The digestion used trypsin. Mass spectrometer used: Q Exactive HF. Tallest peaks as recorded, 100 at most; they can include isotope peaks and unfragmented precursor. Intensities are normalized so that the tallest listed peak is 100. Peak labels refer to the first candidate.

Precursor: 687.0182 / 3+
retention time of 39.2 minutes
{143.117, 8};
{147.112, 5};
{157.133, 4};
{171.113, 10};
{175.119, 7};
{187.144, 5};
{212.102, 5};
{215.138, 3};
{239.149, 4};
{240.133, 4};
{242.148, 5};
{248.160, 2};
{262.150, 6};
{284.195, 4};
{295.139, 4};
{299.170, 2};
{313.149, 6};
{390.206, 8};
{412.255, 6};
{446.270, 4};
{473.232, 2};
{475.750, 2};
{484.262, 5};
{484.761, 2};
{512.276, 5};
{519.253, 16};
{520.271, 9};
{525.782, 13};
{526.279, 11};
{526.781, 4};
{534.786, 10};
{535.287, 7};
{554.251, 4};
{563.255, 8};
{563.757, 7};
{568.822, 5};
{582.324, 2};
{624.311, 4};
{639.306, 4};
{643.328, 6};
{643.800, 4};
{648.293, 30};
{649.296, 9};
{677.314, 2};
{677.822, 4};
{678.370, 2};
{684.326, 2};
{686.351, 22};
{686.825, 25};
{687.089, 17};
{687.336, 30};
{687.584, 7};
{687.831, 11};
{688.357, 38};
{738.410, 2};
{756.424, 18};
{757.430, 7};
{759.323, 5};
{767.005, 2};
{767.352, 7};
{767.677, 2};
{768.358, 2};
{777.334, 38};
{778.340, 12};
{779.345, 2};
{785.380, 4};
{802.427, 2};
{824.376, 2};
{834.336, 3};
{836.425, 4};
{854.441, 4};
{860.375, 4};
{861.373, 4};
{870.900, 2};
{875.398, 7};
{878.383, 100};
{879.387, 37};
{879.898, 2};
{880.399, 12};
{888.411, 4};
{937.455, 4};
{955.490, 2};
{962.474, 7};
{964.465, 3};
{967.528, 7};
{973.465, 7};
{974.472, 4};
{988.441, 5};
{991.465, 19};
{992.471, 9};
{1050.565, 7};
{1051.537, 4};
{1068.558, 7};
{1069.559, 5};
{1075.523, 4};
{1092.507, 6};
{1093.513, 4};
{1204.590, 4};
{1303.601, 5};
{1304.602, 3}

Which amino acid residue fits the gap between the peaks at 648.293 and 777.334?
Here the gap is 129.041, a match for glutamate (E) with its residue mass of 129.043.

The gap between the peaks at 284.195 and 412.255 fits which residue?
Gap: 128.060 | Match: glutamine (Q) | Residue mass: 128.059

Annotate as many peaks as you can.
  878.38 y7+
  777.33 y6+
  879.39 y7+ iso1
  648.29 y5+
  991.47 y8+
  756.42 b7+
  519.25 y4+
  525.78 b10-H2O++
  778.34 y6+ iso1
  526.28 b10-H2O++ iso1
  534.79 b10++
  171.11 b2+
  992.47 y8+ iso1
  649.30 y5+ iso1
  143.12 a2+
  390.21 y3+
  1068.56 b10+
  175.12 y1+
  535.29 b10++ iso1
  1050.57 b10-H2O+
  967.53 b9+
  973.47 y17++
  757.43 b7+ iso1
  1092.51 y9+
  262.15 y2+
  313.15 int. PNT
  412.26 b4+
  187.14 int. TL-CO
  759.32 y6-H2O+
  242.15 int. IQ
  484.26 b9++
  212.10 int. PN
  1303.60 y11+
  1069.56 b10+ iso1
  1051.54 b10-NH3+
  295.14 int. PNT-H2O
  888.41 y15++
  1093.51 y9+ iso1
  284.20 b3+
  861.37 y7-NH3+
  860.38 y7-H2O+
  526.78 b10-H2O++ iso2
  643.80 y11-NH3++
  964.47 y17-H2O++
  215.14 int. TL
  1304.60 y11+ iso1
  299.17 int. GIQ
  738.41 b7-H2O+
  473.23 int. QKTD
  824.38 y14++
  475.75 b9-NH3++
  779.35 y6+ iso2
  582.32 b11-H2O++
  484.76 b9++ iso1

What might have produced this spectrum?
LGIQKTDPNTLTEEEQSR [very strong, 99%]

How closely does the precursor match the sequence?
Calculated m/z 687.0149 implies an error of +4.8 ppm.

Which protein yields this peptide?
C-1-tetrahydrofolate synthase, cytoplasmic (A0A7M7QCK2), residues 516 to 533 (other genes whose proteins hold it: 1).